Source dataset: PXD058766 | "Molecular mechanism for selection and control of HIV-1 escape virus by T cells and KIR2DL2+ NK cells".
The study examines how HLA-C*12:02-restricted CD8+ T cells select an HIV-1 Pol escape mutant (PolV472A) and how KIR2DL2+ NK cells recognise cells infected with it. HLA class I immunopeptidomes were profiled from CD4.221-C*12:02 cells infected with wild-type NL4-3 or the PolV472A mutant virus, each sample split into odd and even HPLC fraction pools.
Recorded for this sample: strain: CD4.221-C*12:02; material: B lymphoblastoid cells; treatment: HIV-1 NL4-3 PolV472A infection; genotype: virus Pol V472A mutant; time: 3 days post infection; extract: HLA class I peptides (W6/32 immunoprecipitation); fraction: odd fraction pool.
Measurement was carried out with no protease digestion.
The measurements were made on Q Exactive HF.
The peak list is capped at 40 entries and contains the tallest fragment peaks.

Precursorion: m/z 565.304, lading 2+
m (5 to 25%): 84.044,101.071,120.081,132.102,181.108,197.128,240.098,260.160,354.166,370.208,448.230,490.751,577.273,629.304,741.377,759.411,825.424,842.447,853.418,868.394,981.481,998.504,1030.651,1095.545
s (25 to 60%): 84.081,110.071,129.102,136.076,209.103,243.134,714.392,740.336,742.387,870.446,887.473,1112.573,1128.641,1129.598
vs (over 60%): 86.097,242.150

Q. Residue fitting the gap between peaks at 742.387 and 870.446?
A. The gap equals 128.059 and corresponds to glutamine (Q), which has a residue mass of 128.059.

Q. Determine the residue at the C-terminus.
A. Leucine or isoleucine [L/I].

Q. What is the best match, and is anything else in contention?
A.
#1 HAKEYIQQL	99%

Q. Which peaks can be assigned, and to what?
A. 84.044: imm E-H2O; 84.081: imm K-NH3; 86.097: imm L/I; 101.071: imm Q; 110.071: imm H; 132.102: y1; 136.076: imm Y; 181.108: a2; 209.103: b2; 242.150: y2-H2O; 243.134: y2-NH3; 260.160: y2; 370.208: y3-H2O; 448.230: b4-H2O; 490.751: b8-H2O^2; 629.304: b5; 714.392: a6; 742.387: b6; 842.447: a7; 853.418: b7-NH3; 870.446: b7; 981.481: b8-NH3; 998.504: b8; 1129.598: precursor

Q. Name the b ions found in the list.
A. b2, b5, b6, b7 and b8.

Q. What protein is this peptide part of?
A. Large ribosomal subunit protein uL22m (MRPL22, Q9NWU5, Homo sapiens), residues 189 to 197.

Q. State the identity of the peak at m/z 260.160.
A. m/z 260.160: y2, the last 2 residues (QL), charge 1+.